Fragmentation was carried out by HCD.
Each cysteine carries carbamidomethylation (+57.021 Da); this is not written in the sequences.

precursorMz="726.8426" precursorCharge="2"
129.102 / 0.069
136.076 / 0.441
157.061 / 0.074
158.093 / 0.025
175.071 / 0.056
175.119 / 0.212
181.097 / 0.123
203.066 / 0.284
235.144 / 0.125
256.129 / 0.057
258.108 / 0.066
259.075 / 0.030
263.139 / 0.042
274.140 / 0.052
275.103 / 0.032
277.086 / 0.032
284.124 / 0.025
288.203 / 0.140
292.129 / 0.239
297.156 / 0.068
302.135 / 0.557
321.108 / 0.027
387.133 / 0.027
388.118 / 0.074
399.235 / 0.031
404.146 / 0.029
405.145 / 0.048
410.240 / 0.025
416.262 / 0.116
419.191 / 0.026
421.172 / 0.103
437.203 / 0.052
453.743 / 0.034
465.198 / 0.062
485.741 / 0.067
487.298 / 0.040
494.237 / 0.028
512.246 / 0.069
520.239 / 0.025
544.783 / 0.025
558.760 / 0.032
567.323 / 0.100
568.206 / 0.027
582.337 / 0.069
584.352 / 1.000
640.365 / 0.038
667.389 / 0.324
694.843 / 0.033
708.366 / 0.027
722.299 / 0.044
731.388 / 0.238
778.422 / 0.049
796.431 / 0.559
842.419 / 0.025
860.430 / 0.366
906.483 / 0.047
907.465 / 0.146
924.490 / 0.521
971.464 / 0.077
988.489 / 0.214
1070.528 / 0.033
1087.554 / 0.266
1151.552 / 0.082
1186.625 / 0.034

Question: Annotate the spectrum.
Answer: 136.076 (imm(Y)), 158.093 (y1-NH3), 175.071 (a2), 175.119 (y1), 203.066 (b2), 235.144 (int VY-CO), 258.108 (int QE), 259.075 (int EM[Oxidation]-H2O), 263.139 (int VY), 274.140 (a3), 277.086 (int EM[Oxidation]), 284.124 (b3-H2O), 288.203 (y2), 292.129 (int YQ), 297.156 (int PAQ), 302.135 (b3), 387.133 (int QEM[Oxidation]-H2O), 399.235 (y3-NH3), 405.145 (int QEM[Oxidation]), 410.240 (int PAQL), 416.262 (y3), 421.172 (int YQE), 437.203 (a4), 465.198 (b4), 485.741 (y8-H2O++), 487.298 (y4), 520.239 (int VYQE), 567.323 (y5-NH3), 568.206 (int YQEM[Oxidation]), 584.352 (y5), 667.389 (y6-CH4SO), 694.843 (prec-CH4SO++), 722.299 (b6), 731.388 (y6), 796.431 (y7-CH4SO), 842.419 (y7-H2O), 860.430 (y7), 924.490 (y8-CH4SO), 971.464 (y8-NH3), 988.489 (y8), 1087.554 (y9-CH4SO), 1151.552 (y9), 1186.625 (y10-CH4SO)

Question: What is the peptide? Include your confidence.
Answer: SDVYQEM[Oxidation]PAQLR
Match probability: 99%